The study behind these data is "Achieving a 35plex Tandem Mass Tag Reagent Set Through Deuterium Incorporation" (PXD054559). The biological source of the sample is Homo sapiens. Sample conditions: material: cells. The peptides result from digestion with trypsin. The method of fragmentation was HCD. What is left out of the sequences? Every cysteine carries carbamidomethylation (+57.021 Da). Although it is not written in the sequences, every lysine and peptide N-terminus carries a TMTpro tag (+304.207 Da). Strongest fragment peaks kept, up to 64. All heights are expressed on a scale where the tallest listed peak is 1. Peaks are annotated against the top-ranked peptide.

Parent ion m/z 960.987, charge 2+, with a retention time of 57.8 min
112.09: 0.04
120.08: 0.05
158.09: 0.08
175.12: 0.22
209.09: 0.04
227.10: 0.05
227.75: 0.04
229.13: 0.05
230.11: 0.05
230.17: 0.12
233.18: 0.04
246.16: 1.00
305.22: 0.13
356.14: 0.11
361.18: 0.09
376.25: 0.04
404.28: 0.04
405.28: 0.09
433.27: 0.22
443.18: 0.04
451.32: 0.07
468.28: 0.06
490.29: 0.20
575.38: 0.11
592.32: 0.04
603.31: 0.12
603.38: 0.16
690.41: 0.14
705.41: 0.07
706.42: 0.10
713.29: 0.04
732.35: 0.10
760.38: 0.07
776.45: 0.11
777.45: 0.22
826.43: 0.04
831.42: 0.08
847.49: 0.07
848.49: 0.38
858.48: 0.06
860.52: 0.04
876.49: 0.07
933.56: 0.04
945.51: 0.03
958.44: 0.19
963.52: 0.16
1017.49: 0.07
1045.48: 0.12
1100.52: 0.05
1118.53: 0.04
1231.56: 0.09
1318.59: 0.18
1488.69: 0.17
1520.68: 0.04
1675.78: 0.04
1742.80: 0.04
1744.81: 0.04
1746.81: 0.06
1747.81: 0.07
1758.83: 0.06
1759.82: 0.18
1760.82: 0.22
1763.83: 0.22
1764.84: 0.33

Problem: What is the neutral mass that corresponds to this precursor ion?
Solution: 1919.959 Da, from (m/z − 1.00728) × 2.

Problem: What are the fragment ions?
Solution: 175.12: y1, 246.16: y2, 361.18: y3, 603.31: y5, 732.35: y6, 958.44: y8, 1045.48: y9, 1231.56: y10, 1318.59: y11, 1488.69: y13, 433.27: b1, 490.29: b2, 603.38: b3, 690.41: b4, 876.49: b5, 963.52: b6, 158.09: y1-NH3, 229.13: y2-NH3, 858.48: b5-H2O, 945.51: b6-H2O, 405.28: a1, 575.38: a3, 848.49: a5, 227.10: PE internal, 356.14: PEE internal, 443.18: SPEE internal, 713.29: PEEIED internal, 112.09: imm R-NH3, 305.22: cleaved tag

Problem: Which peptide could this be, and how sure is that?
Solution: QGISWSPEEIEDAR - very high

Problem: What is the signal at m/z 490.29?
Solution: The peak at m/z 490.29 is assigned to b2, which represents the first 2 residues (QG), charge 1+.